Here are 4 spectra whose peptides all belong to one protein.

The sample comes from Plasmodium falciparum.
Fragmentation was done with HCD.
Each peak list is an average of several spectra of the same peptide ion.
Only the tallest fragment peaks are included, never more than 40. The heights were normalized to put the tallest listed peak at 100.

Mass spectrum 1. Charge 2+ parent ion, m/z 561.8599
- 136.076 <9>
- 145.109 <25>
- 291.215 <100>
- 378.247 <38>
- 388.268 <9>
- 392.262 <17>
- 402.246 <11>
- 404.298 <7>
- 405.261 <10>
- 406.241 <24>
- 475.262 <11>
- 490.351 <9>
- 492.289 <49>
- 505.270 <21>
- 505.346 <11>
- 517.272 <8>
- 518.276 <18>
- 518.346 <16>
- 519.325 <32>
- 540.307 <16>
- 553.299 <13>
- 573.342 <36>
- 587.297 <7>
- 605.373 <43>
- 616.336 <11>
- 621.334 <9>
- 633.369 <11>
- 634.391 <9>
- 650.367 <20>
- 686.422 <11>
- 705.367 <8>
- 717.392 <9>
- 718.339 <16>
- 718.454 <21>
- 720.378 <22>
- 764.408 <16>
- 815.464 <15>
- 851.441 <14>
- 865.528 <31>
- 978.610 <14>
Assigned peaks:
ion	m/z
y1 +K(+144.10)	291.215
y2 +S	378.247
y3 +N	492.289
y4 +L	605.373
y5 +L	718.454
y6 +F	865.528
b2 +(+144.10)-IF	405.261
b3 +L	518.346
y3-NH3	475.262
a3	490.351
tag ion	145.109
Rank 1: (+144.10)-IFLLNSK(+144.10)
Match confidence: 0.99

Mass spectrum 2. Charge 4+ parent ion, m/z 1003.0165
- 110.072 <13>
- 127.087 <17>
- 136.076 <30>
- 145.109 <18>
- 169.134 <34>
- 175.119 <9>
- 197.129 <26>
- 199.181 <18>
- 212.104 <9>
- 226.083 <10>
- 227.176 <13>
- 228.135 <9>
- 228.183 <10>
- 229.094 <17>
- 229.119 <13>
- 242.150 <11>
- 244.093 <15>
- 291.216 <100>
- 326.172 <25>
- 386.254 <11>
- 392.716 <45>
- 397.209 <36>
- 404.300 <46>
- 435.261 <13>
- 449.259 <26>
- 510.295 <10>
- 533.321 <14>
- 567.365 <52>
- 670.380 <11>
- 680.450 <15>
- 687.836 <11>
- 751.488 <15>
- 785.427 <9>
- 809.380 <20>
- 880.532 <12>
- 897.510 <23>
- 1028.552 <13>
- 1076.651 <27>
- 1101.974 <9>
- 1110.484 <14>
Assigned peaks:
ion	m/z
y1 +K(+144.10)	291.216
y2 +L	404.300
y3 +Y	567.365
y4 +I	680.450
y5 +A	751.488
y6 +E	880.532
y8 +PV	1076.651
b2 +(+144.10)-IQ	386.254
b3 +F	533.321
b4 +H	670.380
b5++ +N	392.716
b6 +I	897.510
b6++	449.259
b7 +M	1028.552
b11++	687.836
b13++ +EN	809.380
b18++	1110.484
b18-NH3++	1101.974
internal PV-CO	169.134
internal PV	197.129
internal II-CO	199.181
internal EN-H2O	226.083
internal II	227.176
internal NI	228.135
internal NN	229.094
internal VE	229.119
internal LQ	242.150
internal EN	244.093
internal PVE	326.172
internal PVEA	397.209
internal PVEAI	510.295
Imm-H	110.072
Imm-Y	136.076
tag ion	145.109
Rank 1: (+144.10)-IQFHNIMGSSDENMNNNEFVIILQPVEAIYLK(+144.10)
Match confidence: 0.99

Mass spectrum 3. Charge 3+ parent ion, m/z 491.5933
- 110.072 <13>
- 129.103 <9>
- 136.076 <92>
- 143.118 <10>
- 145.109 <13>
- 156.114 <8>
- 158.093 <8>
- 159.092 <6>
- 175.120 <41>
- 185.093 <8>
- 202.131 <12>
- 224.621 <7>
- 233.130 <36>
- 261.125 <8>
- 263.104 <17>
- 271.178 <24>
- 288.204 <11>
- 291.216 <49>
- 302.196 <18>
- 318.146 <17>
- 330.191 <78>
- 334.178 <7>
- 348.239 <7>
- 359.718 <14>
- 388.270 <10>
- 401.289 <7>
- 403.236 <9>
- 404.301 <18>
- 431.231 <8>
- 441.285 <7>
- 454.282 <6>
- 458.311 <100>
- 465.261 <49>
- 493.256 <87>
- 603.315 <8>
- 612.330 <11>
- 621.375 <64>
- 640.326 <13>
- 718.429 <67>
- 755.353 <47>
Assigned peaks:
ion	m/z
y1 +R	175.120
y2 +I	288.204
y3 +I	401.289
y4 +G	458.311
y5 +Y	621.375
y6 +P	718.429
y6++	359.718
b1 +(+144.10)-G	202.131
b2 +Q	330.191
b3 +Y	493.256
b4 +F	640.326
b5 +D	755.353
y1-NH3	158.093
y2-NH3	271.178
y4-NH3	441.285
a2	302.196
a3	465.261
a4	612.330
internal PY-CO	233.130
internal PY	261.125
internal FD	263.104
internal PYG	318.146
internal YGI	334.178
internal PYGI	431.231
Imm-Y	136.076
tag ion	145.109
Rank 1: (+144.10)-GQYFDPYGIIR
Match confidence: 0.99

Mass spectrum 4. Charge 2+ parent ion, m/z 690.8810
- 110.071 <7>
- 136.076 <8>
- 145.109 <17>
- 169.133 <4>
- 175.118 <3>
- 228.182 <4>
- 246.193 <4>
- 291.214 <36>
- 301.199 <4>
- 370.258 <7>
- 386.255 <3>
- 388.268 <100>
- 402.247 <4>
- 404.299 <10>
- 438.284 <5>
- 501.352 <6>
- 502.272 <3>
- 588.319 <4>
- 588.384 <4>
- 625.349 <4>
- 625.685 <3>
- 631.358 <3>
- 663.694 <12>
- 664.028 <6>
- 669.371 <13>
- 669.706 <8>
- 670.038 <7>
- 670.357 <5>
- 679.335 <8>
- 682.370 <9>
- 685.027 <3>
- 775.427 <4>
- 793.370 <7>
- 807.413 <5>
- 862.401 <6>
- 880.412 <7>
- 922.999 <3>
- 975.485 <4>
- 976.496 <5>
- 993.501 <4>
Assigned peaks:
ion	m/z
y1 +K(+144.10)	291.214
y2 +P	388.268
y3 +L	501.352
y4 +S	588.384
y7 +C(+57.02)NN	976.496
b4	679.335
b5 +N	793.370
b6 +S	880.412
b7 +L	993.501
y2-H2O	370.258
b6-H2O	862.401
b7-H2O	975.485
parent-NH3++	682.370
tag ion	145.109
Rank 1: (+144.10)-LFC(+57.02)NNSLPK(+144.10)
Match confidence: 0.99

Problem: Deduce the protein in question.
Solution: Bifunctional glucose-6-phosphate 1-dehydrogenase/6-phosphogluconolactonase (GluPho, Q8IKU0).

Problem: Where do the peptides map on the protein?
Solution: IFLLNSK (238-244), LFCNNSLPK (362-370), GQYFDPYGIIR (624-634), IQFHNIMGSSDENMNNNEFVIILQPVEAIYLK (756-787).

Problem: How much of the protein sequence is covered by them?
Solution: The peptides cover 59 of the 910 residues, i.e. 6%.